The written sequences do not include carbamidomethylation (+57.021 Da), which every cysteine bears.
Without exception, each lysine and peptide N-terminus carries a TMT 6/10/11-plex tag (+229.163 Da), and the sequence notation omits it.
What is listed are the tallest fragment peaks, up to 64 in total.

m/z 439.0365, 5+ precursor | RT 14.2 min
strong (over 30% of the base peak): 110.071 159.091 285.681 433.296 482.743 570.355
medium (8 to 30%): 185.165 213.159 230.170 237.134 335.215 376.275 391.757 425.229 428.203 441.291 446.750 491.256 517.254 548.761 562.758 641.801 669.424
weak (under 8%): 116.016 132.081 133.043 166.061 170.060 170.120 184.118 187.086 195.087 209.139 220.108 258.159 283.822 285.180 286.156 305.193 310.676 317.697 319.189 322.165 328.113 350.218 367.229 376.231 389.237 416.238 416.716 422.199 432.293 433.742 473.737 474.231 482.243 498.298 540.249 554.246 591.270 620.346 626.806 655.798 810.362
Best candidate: HNRPDDCWVIVHGK
Estimated probability: 0.99
Modified residues: only the fixed ones
Chemical formula: C91[13C]8H153N27[15N]2O25S
Monoisotopic mass: 2190.1522 Da
Precursor error: -2.8 ppm
Share of listed intensity explained: 78%
Backbone bonds with an ion: 11 of 13
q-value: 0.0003
Taxon: Chaetomium thermophilum
Neutral mass: 2190.146 Da
Order not shown by the fragments: N2-R3, P4-D5
Interpreted peaks: 376.275 y1, 433.296 y2, 570.355 y3, 285.681 y3^2+, 669.424 y4, 335.215 y4^2+, 391.757 y5^2+, 441.291 y6^2+, 367.229 b1, 184.118 b1^2+, 319.189 b3^2+, 425.229 b5^2+, 283.822 b5^3+, 482.743 b6^2+, 322.165 b6^3+, 562.758 b7^2+, 655.798 b8^2+, 620.346 b3-NH3, 310.676 b3-NH3^2+, 416.716 b5-NH3^2+, 473.737 b6-H2O^2+, 474.231 b6-NH3^2+, 554.246 b7-NH3^2+, 185.165 internal VI-CO, 195.087 internal HG, 209.139 internal VH-CO, 213.159 internal VI, 237.134 internal VH, 258.159 internal WV-CO, 286.156 internal WV, 328.113 internal PDD, 350.218 internal IVH, 110.071 imm H, 133.043 imm C(cam), 159.091 imm W, 230.170 tag ion

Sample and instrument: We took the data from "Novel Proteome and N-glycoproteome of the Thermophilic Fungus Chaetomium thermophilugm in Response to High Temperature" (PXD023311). Biological source: Thermochaetoides thermophila. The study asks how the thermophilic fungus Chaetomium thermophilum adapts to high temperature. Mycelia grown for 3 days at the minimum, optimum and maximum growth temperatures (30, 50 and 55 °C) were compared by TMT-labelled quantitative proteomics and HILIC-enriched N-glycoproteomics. Recorded for this sample: strain: CGMCC 3.17990; material: mycelium; medium: CCM medium; time: 3 days growth; temperature: 30, 50 and 55 °C mixed in one TMT set; fraction: 8. The peptides come from proteins digested with trypsin. The instrument in this experiment was Q Exactive Plus; ions were fragmented by HCD.